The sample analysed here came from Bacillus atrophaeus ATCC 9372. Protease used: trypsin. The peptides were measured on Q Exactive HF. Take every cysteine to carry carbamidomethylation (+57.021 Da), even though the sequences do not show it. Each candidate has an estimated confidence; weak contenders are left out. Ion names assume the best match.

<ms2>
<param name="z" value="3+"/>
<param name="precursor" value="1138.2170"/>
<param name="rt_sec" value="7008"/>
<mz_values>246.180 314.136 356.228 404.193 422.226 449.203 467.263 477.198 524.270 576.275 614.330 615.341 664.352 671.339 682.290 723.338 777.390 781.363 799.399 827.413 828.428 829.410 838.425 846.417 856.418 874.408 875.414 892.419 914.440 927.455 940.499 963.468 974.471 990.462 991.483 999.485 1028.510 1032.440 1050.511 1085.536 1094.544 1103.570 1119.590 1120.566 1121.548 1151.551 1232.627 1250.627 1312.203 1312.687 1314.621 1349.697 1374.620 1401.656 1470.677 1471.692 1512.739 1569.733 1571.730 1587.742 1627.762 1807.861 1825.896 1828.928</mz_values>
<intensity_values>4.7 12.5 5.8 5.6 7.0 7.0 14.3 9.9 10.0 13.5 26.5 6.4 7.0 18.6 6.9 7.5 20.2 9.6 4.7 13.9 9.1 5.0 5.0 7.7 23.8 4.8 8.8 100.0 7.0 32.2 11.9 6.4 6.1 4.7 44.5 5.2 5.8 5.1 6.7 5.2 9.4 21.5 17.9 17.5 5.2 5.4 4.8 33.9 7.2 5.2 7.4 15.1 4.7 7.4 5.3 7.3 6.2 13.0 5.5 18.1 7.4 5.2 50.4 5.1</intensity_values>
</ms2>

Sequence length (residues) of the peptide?
30 residues in total.

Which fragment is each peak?
1825.896: y15, 1250.627: y10, 856.418: y14-NH3^2, 1103.570: y9, 1587.742: b15, 1349.697: y11, 827.413: y7, 576.275: b11^2, 1569.733: b15-H2O, 314.136: internal-PTD, 940.499: y8, 477.198: internal-PTDY, 1094.544: b10, 723.338: internal-PTDYVF, 1401.656: b13, 1627.762: y13, 1314.621: b12, 1471.692: b14-NH3, 422.226: y4, 664.352: y6, 1512.739: y12, 1151.551: b11, 1470.677: b14-H2O, 1807.861: y15-H2O, 1085.536: y9-H2O, 838.425: b8, 1232.627: y10-H2O

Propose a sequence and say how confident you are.
GNLTAMIHQQGYSSVPTDYVFYLYEISSTK
Probability: 0.99